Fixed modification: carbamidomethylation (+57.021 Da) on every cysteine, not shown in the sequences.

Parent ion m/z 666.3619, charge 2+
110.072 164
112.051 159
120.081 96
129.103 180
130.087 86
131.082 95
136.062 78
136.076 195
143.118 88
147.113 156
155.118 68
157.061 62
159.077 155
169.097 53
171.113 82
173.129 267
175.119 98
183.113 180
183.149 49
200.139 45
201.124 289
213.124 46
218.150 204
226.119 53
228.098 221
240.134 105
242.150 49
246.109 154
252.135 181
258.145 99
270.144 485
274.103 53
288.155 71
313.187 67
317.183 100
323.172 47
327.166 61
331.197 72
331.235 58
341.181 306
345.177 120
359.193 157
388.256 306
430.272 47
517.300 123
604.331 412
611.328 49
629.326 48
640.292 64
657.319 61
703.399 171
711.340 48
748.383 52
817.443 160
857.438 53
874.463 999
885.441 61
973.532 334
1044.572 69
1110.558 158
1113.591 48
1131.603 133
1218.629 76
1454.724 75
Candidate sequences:
- LSSAVGNVSEGLAK (confidence 99%)
Modified residues: none
Theoretical neutral mass: 1330.7092 Da
Matched intensity: 75%
Bond coverage: 13 of 13
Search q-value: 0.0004
Neutral mass: 1330.709 Da
Stretches of unproven order: none
Peaks accounted for:
129.103 y1-H2O
130.087 y1-NH3
131.082 int. SA-CO
143.118 int. AV-CO
147.113 y1
159.077 int. SA
171.113 int. AV
173.129 a2
183.113 b2-H2O
200.139 y2-H2O
201.124 b2
218.150 y2
228.098 int. SSA-H2O
240.134 int. SAV-H2O
242.150 int. GLA
246.109 int. SSA
258.145 int. SAV
270.144 b3-H2O
274.103 int. SEG
288.155 b3
331.197 a4
331.235 y3
341.181 b4-H2O
345.177 int. SSAV
359.193 b4
388.256 y4
517.300 y5
604.331 y6
629.326 b7
703.399 y7
817.443 y8
857.438 y9-NH3
874.463 y9
973.532 y10
1044.572 y11
1113.591 y12-H2O
1131.603 y12
1218.629 y13

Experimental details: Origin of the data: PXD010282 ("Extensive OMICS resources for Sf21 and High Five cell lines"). The study's record names Spodoptera frugiperda and Trichoplusia ni. Cleaved with trypsin. Charge deconvolution was applied to those fragments whose charge was readable.